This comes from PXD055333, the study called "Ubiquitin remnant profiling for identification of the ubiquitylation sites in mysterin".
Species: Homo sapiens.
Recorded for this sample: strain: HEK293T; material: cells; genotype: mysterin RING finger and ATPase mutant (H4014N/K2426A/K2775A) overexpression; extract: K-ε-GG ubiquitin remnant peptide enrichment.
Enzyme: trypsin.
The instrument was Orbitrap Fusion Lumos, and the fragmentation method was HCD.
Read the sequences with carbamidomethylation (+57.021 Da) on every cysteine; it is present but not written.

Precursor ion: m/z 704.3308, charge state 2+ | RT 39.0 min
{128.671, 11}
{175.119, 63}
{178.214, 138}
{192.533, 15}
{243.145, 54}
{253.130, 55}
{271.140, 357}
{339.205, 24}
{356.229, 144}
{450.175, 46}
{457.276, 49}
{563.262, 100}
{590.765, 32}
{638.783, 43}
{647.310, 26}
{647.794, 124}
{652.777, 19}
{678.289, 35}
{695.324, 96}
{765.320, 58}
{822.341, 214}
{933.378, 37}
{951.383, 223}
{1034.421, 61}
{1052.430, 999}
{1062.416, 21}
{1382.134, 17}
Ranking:
  LK(+114.04)TEGSDLCDR: 0.99
Monoisotopic mass: 1406.6460 Da
Protein: Dolichyl-diphosphooligosaccharide--protein glycosyltransferase subunit 1 (RPN1, P04843)
Species: Homo sapiens
Order taken from the database: C9-D10
Peak assignments:
{128.671, 11} <?>
{175.119, 63} <y1+>
{178.214, 138} <?>
{192.533, 15} <?>
{243.145, 54} <?>
{253.130, 55} <?>
{271.140, 357} <?>
{339.205, 24} <b2-NH3+>
{356.229, 144} <b2+>
{450.175, 46} <y3+>
{457.276, 49} <b3+>
{563.262, 100} <y4+>
{590.765, 32} <?>
{638.783, 43} <y10-H2O++>
{647.310, 26} <?>
{647.794, 124} <y10++>
{652.777, 19} <?>
{678.289, 35} <y5+>
{695.324, 96} <precursor-H2O++>
{765.320, 58} <y6+>
{822.341, 214} <y7+>
{933.378, 37} <y8-H2O+>
{951.383, 223} <y8+>
{1034.421, 61} <y9-H2O+>
{1052.430, 999} <y9+>
{1062.416, 21} <?>
{1382.134, 17} <?>